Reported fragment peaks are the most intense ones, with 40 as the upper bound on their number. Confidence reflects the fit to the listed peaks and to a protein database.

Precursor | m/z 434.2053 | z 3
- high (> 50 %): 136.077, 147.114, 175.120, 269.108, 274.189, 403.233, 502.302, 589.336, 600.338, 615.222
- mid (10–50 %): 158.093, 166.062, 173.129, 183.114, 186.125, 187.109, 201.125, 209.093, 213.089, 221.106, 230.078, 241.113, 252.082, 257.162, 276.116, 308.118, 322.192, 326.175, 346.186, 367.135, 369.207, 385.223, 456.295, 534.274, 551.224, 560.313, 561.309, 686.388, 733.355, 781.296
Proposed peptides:
  M[Oxidation]THNDPSVEVR (75%)
  MTH[Oxidation]NDPSVEVR (20%)
Fragment annotation (top candidate): 175.120 y1, 274.189 y2, 403.233 y3, 502.302 y4, 589.336 y5, 686.388 y6, 615.222 b5, 308.118 b5(2+), 158.093 y1-NH3, 257.162 y2-NH3, 385.223 y3-H2O, 551.224 b5-CH4SO, 781.296 b7-H2O, 187.109 SV internal, 213.089 DP internal, 230.078 ND internal

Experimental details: The sample was obtained from Bombyx mori. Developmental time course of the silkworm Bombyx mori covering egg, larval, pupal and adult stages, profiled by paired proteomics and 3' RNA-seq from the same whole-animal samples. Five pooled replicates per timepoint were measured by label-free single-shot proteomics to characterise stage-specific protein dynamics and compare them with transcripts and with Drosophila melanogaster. The sample: material: whole animal; time: egg, freshly laid (white); stage: egg. Protease for the digest: trypsin. Spectra were recorded on Orbitrap Exploris 480 using HCD fragmentation.